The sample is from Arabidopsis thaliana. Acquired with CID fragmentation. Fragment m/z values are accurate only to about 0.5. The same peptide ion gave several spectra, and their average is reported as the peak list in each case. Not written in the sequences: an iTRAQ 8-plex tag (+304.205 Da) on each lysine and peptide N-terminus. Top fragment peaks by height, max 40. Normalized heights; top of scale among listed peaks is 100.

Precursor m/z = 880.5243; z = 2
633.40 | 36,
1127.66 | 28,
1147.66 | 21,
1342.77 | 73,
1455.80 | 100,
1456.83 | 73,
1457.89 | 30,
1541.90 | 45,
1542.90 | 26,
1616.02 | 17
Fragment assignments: 1127.66 (y7), 1342.77 (y9), 633.40 (b3)
Sequence: LSQLVTEAYK
Estimated probability: 60%
Alternatives: something unlisted, 40%